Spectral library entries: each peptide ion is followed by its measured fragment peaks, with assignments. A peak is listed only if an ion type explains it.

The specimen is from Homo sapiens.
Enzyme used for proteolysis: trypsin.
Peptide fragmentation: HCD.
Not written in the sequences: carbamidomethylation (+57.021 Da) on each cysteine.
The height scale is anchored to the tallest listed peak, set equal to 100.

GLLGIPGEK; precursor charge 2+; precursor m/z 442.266
[129.102, 5] y1-H2O,
[130.086, 2] y1-NH3,
[143.118, 77] a2,
[147.113, 4] y1,
[155.081, 6] int(PG),
[171.113, 22] b2,
[258.145, 5] y2-H2O,
[276.155, 4] y2,
[284.124, 18] int(PGE),
[284.196, 4] b3,
[313.223, 3] a4,
[333.176, 7] y3,
[341.218, 3] b4,
[412.219, 9] y4-H2O,
[430.229, 100] y4,
[525.305, 1] y5-H2O,
[543.312, 5] y5,
[600.335, 24] y6,
[713.418, 15] y7
P(correct): 0.99

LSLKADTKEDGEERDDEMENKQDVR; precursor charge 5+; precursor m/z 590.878
[102.055, 18] imm E,
[104.053, 11] imm M,
[173.128, 21] a2,
[175.119, 13] y1,
[201.123, 12] b2,
[274.186, 100] y2,
[380.208, 7] y6(2+),
[389.212, 12] y3,
[517.271, 23] y4,
[555.250, 8] y13(3+),
[568.260, 8] y24(5+),
[587.470, 8] precursor-NH3(5+),
[617.266, 7] y15(3+),
[628.364, 43] b6,
[644.633, 6] b17(3+),
[655.612, 10] y16(3+),
[698.626, 27] y17(3+),
[837.031, 9] y21(3+),
[946.429, 11] y24(3+)
P(correct): 0.99